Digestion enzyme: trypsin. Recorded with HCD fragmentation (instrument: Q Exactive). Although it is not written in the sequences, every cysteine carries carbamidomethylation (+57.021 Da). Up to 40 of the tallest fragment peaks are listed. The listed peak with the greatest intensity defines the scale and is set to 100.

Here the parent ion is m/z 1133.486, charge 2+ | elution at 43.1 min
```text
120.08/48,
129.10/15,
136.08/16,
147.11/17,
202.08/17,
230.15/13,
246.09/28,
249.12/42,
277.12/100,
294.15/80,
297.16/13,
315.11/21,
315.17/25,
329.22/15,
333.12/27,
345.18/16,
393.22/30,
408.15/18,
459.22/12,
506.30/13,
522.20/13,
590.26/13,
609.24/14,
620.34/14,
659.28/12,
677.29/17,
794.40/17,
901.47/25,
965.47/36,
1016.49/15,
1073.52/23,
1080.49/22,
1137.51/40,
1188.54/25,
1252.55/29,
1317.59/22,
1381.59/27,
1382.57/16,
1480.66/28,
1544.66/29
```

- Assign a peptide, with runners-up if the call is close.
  {"FEMNSLYEDGN[+0.9840]GNSSNLVM[+15.9949]K": "almost certain, 98%"}

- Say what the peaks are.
  120.08 [F immonium]; 129.10 [y1-H2O]; 136.08 [Y immonium]; 147.11 [y1]; 202.08 [internal NS]; 230.15 [y2-CH4SO]; 246.09 [internal MN]; 249.12 [a2]; 277.12 [b2]; 294.15 [y2]; 297.16 [internal NSL-H2O]; 315.11 [internal MNS-H2O]; 315.17 [internal NSL]; 329.22 [y3-CH4SO]; 333.12 [internal MNS]; 393.22 [y3]; 408.15 [b3]; 506.30 [y4]; 522.20 [b4]; 609.24 [b5]; 620.34 [y5]; 794.40 [y7]; 901.47 [y9-CH4SO]; 965.47 [y9]; 1016.49 [y10-CH4SO]; 1073.52 [y11-CH4SO]; 1080.49 [y10]; 1137.51 [y11]; 1188.54 [y12-CH4SO]; 1252.55 [y12]; 1317.59 [y13-CH4SO]; 1381.59 [y13]; 1544.66 [y14]

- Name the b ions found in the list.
  b2, b3, b4 and b5.

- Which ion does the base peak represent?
  What appears at m/z 277.12 is b2, namely the first 2 residues (FE), charge 1+.

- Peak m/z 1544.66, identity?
  m/z 1544.66 is identified as y14, representing the last 14 residues (YEDGNGNSSNLVMK), charge 1+.